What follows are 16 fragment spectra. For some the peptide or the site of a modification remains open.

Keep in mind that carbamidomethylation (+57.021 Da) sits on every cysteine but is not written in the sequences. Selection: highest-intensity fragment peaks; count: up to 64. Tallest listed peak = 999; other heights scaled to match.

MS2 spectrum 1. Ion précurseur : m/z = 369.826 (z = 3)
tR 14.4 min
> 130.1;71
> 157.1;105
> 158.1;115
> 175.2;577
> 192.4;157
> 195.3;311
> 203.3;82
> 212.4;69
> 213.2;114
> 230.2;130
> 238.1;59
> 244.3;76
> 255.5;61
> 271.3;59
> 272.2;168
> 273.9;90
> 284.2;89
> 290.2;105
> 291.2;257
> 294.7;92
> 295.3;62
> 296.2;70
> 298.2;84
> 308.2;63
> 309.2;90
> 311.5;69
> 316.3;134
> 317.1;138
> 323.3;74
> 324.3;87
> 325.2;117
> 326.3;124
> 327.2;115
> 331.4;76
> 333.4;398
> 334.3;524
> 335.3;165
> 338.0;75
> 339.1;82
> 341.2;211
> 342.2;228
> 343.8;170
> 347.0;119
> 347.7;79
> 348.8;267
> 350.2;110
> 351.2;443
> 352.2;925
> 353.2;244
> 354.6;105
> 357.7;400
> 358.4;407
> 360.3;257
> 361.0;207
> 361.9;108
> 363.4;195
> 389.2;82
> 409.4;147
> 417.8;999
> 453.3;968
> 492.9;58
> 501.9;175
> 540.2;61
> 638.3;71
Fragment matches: -
Leading candidate: none found

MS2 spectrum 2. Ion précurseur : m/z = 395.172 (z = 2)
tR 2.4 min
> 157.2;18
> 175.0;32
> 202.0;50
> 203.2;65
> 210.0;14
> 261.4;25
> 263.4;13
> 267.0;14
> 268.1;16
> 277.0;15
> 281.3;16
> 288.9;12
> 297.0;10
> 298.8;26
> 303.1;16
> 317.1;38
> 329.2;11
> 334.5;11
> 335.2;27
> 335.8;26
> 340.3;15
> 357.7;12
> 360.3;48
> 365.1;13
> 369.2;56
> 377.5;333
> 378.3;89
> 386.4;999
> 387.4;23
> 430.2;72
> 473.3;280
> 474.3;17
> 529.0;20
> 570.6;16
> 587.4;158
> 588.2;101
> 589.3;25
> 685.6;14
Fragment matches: -
Leading candidate: unidentified

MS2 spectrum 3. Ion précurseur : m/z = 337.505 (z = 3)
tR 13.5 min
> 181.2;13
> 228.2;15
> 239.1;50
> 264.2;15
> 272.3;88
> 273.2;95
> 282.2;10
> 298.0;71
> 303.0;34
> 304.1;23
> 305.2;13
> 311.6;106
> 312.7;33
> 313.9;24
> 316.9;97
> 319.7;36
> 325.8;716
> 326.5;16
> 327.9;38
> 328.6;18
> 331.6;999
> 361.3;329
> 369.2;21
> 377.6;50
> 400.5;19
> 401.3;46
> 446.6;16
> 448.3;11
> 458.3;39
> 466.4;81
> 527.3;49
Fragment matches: -
Leading candidate: not identified

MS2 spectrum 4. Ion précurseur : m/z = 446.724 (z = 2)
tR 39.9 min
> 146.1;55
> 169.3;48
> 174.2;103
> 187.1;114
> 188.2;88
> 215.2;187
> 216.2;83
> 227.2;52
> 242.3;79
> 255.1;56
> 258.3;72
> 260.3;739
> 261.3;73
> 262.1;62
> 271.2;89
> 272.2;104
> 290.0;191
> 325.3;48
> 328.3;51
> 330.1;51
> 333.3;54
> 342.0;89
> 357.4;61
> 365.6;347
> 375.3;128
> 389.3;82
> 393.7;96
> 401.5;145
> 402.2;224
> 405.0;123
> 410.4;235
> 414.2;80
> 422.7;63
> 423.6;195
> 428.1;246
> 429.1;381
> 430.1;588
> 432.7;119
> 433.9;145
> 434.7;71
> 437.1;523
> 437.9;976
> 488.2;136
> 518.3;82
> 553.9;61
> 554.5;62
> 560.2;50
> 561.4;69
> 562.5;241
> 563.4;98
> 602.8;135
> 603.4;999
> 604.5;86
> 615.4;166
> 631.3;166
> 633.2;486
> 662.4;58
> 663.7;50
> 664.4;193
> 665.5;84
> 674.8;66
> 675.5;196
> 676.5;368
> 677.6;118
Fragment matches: -
Leading candidate: unidentified

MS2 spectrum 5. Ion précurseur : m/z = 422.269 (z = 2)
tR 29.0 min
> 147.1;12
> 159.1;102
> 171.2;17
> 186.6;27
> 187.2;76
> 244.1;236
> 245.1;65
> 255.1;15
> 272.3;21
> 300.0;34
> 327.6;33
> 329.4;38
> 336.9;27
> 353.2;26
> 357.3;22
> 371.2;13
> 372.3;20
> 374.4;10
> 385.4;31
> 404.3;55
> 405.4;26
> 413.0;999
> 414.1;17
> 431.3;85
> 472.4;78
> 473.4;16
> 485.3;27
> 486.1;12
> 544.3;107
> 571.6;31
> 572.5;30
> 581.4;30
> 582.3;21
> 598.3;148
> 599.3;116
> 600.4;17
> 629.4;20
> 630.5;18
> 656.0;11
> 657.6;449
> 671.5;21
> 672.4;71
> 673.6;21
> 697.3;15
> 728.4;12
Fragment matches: 472.4 y4, 657.6 y6 +GK, 329.4 y6^2, 187.2 b2 +EG, 244.1 b3 +G, 485.3 b5 +KL, 598.3 b6 +L, 581.4 b6-NH3, 159.1 a2, 413.0 prec-H2O^2, 473.4 y4 13C, 486.1 b5 13C
Leading candidate: EGGKLLVK, 0.85; alternatively SVILGGGIK, 0.05
Modifications: none | Matched intensity: 67%

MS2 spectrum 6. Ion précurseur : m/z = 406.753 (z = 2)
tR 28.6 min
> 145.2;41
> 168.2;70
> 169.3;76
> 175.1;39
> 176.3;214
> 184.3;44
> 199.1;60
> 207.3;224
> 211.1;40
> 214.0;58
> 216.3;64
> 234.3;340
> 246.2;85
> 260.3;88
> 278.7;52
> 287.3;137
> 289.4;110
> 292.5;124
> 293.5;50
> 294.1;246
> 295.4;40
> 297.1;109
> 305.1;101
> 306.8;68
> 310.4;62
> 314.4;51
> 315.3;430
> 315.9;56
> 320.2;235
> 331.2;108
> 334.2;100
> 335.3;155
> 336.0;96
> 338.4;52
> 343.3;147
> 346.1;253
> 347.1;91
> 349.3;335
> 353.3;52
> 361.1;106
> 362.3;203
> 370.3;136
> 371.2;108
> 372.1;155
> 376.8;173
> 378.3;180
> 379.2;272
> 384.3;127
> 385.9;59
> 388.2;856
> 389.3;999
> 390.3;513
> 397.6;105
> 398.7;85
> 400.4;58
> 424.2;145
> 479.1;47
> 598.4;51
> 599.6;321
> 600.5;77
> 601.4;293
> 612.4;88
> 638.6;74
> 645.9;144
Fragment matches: -
Leading candidate: unassigned

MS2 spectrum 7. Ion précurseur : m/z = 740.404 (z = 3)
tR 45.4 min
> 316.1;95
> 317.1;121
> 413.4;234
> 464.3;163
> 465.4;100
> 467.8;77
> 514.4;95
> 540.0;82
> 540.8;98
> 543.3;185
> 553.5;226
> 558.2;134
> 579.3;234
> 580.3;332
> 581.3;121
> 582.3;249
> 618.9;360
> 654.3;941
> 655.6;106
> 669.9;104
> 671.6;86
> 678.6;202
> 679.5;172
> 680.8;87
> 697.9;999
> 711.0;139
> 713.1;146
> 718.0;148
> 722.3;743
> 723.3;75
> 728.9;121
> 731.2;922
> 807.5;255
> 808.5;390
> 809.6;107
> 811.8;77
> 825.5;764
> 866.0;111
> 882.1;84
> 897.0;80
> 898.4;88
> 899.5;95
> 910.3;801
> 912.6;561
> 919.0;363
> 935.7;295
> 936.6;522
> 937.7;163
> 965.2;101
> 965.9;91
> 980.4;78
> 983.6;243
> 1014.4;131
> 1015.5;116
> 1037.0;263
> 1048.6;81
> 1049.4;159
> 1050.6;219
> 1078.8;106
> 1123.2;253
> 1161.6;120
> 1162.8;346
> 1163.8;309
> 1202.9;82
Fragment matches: -
Leading candidate: not identified

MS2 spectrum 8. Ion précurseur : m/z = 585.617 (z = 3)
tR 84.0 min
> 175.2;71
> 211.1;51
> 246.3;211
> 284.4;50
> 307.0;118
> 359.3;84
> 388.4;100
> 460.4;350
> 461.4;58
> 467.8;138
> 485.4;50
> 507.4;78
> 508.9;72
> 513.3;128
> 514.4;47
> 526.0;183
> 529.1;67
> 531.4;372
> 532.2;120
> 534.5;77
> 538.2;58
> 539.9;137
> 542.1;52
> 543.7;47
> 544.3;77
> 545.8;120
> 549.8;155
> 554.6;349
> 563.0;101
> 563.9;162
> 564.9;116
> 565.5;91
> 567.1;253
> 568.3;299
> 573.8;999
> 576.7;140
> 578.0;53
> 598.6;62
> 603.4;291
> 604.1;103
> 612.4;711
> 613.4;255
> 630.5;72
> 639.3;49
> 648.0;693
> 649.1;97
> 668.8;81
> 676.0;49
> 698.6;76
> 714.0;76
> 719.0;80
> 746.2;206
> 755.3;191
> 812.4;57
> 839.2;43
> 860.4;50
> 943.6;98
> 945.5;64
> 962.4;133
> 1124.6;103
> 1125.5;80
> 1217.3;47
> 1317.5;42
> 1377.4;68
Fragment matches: 175.2 y1 +R, 246.3 y2 +A, 359.3 y3 +I, 460.4 y4 +T, 531.4 y5 +A, 630.5 y6 +V, 860.4 b8, 1124.6 b10 +TY, 563.0 b10^2, 612.4 b11^2 +V, 648.0 b12^2 +A, 513.3 y5-H2O, 603.4 b11-H2O^2, 461.4 y4 13C, 532.2 y5 13C, 1125.5 b10 13C
Leading candidate: LNGGDWCGTYVATIAR as its M+1 isotope, 0.90
Modifications: only the fixed ones | Matched intensity: 37%

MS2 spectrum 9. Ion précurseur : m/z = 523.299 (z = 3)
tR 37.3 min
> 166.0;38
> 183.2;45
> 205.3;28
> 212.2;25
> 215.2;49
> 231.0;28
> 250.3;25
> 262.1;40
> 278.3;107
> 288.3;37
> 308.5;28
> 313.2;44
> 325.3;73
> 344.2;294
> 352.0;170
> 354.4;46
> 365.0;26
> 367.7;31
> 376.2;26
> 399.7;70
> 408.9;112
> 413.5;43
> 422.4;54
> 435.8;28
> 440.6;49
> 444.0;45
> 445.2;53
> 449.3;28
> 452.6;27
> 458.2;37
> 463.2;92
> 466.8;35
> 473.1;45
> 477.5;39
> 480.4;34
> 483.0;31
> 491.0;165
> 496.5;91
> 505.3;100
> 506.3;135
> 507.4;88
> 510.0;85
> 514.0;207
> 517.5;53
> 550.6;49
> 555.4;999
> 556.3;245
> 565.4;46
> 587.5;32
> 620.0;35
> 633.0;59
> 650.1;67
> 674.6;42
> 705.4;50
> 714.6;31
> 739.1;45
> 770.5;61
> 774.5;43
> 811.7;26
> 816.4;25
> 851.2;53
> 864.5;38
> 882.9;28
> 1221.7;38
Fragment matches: -
Leading candidate: unassigned

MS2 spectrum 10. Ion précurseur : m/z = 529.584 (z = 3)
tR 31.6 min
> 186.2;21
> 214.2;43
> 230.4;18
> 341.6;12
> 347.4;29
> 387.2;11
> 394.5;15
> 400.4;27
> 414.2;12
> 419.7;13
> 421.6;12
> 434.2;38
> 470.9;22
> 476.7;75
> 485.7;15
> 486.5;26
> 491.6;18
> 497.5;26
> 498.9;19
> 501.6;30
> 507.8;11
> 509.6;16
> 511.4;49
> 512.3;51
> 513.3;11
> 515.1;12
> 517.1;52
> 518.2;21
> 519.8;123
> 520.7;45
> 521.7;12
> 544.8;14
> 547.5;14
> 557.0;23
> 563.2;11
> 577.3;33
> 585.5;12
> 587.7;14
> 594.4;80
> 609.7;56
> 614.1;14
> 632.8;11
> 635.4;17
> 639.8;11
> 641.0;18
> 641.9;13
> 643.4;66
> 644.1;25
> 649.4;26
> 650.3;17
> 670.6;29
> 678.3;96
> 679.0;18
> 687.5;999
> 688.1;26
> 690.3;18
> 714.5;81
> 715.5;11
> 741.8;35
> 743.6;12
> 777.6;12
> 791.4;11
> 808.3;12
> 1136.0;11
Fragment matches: -
Leading candidate: no confident match

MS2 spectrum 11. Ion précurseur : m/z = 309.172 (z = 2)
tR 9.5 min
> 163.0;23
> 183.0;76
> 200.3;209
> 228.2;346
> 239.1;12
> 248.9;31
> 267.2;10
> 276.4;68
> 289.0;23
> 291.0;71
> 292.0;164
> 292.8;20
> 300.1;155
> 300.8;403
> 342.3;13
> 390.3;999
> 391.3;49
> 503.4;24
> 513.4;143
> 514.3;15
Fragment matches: -
Leading candidate: no peptide assigned

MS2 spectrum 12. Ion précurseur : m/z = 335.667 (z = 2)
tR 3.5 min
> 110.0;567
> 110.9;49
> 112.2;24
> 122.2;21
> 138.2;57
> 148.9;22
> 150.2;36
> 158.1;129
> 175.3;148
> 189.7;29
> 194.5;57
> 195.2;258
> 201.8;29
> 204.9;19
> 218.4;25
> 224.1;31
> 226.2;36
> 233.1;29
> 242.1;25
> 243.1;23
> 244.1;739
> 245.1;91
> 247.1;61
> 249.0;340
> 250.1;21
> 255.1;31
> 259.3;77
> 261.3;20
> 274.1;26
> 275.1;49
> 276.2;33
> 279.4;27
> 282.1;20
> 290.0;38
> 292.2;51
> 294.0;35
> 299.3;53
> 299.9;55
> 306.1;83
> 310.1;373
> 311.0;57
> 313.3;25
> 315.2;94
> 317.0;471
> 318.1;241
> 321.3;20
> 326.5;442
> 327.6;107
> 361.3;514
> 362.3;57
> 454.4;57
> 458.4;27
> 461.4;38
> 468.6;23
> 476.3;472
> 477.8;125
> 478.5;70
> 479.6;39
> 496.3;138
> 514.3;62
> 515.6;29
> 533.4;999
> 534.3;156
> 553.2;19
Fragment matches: -
Leading candidate: unknown

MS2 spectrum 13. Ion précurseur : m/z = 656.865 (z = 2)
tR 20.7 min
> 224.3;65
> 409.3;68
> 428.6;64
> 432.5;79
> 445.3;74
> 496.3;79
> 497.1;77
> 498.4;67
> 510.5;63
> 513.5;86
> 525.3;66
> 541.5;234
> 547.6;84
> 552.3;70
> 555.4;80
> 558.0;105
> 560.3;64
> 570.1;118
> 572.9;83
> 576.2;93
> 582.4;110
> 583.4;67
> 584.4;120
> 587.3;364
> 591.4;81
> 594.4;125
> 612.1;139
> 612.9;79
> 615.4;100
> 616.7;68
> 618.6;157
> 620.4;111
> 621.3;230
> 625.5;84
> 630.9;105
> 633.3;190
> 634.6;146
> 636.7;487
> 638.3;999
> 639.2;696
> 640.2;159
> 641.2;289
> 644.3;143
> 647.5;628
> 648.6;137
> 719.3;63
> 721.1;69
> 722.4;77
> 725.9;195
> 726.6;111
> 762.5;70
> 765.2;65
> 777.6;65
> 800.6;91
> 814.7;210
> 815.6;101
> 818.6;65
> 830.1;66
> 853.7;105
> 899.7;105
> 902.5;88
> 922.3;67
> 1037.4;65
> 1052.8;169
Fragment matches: -
Leading candidate: unknown

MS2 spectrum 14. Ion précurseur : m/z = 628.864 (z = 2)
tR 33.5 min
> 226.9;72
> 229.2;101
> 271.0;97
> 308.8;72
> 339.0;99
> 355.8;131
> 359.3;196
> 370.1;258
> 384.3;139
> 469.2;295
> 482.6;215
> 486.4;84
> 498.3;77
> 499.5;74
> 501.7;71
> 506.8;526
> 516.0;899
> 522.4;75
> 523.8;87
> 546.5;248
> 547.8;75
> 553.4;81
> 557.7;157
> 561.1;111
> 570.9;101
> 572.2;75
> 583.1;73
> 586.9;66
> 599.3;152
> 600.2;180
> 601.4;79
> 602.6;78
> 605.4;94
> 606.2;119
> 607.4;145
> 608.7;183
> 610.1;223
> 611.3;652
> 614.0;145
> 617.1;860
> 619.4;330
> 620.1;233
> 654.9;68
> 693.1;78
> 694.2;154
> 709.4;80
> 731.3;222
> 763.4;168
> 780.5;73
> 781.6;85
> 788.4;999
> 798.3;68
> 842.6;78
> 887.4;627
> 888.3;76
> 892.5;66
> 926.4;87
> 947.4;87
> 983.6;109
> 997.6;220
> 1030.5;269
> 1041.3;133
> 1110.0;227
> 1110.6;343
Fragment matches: -
Leading candidate: not identified

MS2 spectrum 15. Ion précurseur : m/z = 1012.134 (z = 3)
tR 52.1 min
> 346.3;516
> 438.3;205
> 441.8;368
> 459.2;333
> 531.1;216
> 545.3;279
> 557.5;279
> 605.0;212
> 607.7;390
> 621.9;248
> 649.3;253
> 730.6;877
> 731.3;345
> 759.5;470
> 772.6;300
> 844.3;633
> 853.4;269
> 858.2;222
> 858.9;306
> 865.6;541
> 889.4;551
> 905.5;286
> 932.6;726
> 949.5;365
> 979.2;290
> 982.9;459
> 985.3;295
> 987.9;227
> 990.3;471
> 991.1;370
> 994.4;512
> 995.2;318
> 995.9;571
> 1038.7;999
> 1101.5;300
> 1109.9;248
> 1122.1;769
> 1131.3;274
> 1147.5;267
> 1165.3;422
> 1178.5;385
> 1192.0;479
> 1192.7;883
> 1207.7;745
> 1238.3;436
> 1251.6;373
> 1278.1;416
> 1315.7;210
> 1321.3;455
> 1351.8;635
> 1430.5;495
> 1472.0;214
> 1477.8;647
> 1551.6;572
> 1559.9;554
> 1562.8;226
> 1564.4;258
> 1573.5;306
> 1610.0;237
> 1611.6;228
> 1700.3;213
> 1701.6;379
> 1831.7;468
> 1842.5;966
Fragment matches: -
Leading candidate: no reliable match

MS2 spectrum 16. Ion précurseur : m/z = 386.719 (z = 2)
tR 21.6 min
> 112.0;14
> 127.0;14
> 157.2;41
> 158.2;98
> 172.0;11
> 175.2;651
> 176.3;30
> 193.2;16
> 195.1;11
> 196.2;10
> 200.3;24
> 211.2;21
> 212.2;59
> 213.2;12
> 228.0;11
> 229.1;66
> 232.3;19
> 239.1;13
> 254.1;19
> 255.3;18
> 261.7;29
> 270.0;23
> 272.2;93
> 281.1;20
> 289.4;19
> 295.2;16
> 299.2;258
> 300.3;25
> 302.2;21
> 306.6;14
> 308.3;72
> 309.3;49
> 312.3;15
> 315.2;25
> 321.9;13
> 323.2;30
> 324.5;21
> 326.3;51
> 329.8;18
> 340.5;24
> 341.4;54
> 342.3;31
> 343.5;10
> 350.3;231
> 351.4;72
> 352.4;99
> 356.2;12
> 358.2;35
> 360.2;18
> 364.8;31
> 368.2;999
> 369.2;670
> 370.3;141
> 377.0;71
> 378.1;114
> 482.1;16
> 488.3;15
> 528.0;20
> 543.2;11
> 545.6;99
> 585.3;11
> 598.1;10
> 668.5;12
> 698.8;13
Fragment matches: -
Leading candidate: no reliable match

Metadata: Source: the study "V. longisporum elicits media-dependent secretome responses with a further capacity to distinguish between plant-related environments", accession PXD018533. The sample material stems from Verticillium longisporum. Sample conditions: strain: Vl43; material: culture supernatant (exoproteome); medium: simulated xylem medium; time: 4 days in test medium after 4 days pre-culture. Protease: trypsin. The measurements used LTQ Orbitrap Velos as the mass spectrometer and CID for fragmentation. Low-resolution MS/MS; allow 0.5 m/z on fragment masses.